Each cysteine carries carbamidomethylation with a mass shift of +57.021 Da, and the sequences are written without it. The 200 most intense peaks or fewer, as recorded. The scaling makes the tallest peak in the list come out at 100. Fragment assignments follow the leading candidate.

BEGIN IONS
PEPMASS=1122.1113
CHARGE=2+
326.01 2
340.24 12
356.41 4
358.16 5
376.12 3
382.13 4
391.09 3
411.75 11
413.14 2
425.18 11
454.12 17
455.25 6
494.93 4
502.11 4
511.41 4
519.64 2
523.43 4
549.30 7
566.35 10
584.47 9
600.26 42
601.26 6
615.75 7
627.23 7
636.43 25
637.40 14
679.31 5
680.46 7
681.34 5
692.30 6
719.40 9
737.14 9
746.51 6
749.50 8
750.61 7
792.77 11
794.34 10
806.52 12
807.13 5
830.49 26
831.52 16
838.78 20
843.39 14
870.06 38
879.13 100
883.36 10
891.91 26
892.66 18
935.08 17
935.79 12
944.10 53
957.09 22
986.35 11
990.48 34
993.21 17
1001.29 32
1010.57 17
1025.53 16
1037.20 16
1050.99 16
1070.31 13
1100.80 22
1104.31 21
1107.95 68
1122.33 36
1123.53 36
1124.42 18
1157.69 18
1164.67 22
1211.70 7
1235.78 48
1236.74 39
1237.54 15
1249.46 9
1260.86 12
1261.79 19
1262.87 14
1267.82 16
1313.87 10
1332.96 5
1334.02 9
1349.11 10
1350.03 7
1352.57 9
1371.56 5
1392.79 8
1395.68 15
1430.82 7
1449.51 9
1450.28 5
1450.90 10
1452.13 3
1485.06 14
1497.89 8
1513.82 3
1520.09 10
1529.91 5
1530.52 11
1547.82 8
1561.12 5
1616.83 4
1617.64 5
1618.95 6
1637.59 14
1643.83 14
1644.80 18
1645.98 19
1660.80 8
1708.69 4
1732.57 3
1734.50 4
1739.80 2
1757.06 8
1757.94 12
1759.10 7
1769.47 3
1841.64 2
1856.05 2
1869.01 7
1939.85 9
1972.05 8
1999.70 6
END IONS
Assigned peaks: [(600.26, "y5"), (1010.57, "y9"), (1235.78, "y11 +PK"), (830.49, "y15++"), (1757.06, "y16 +P"), (879.13, "y16++"), (1001.29, "y18++ +DE"), (584.47, "b5"), (794.34, "b7 +PL"), (1643.83, "b15"), (1869.01, "b17 +PQ"), (870.06, "y16-H2O++"), (340.24, "b3-H2O"), (566.35, "b5-H2O"), (990.48, "b9-H2O"), (1513.82, "b14-NH3"), (601.26, "y5 13C"), (1236.74, "y11 13C")]
Top hit: [+26.0157]-SEDEPPLTLPKPSLIPQEVK
How sure: very likely, 90%
Modified residues: an acetaldehyde adduct on the N-terminus
Precursor error: -0.7 ppm
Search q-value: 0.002
Protein match: Ataxin-1 (ATXN1, P54253)
Residues: 785-804
Protein's organism: Homo sapiens
Precursor neutral mass: 2242.208 Da

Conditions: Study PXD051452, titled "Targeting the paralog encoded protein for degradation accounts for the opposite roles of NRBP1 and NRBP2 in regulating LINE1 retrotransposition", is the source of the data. Sample organism: Homo sapiens. Experimental condition: strain: MCF-7; material: cells; extract: immunoprecipitate, in-gel trypsin digest. Digestion was done with trypsin. Fragment masses are of low resolution, good to about 0.5 m/z.